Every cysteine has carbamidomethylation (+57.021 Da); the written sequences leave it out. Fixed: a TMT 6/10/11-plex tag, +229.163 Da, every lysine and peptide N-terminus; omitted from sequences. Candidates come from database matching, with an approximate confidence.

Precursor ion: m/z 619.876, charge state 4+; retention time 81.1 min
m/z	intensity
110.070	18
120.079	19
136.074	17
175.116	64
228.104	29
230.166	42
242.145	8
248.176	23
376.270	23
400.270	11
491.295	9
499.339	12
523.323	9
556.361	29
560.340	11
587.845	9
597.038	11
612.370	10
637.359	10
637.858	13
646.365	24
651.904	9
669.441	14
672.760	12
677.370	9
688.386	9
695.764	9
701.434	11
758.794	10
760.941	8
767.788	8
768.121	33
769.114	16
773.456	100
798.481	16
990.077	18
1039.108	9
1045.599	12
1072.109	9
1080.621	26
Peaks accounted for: 175.116 = y1 | 688.386 = y6 | 523.323 = y7²⁺ | 587.845 = y8²⁺ | 560.340 = y10³⁺ | 1039.108 = y14²⁺ | 400.270 = b2 | 499.339 = b3 | 556.361 = b4 | 669.441 = b5 | 798.481 = b6 | 651.904 = b8²⁺ | 597.038 = b10³⁺ | 701.434 = b13³⁺ | 768.121 = b15³⁺ | 120.079 = F immonium | 230.166 = cleaved tag
Best hit: GLVGIEFKEKLLSAER (confidence 0.99)
Modified residues: only the fixed ones | Monoisotopic mass: 2475.5033 Da | Intensity explained: 43% | Bonds covered: 10 of 15 | Protein: Desmoplakin (Dsp, E9Q557) | Neutral mass: 2475.475 Da | Residues whose order the peaks leave open: G1-L2, F7-K8, L11-S13, A14-E15

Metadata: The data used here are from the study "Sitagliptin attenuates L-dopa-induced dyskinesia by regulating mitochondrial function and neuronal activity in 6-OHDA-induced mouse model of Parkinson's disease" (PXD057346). The origin of the sample is Mus musculus. Experimental condition: run type: fraction series; material: striatum; mixed conditions: vehicle + L-dopa and sitagliptin + L-dopa; fraction: fraction 03. Proteins were subjected to digestion with trypsin. Acquired on Orbitrap Exploris 240 with HCD.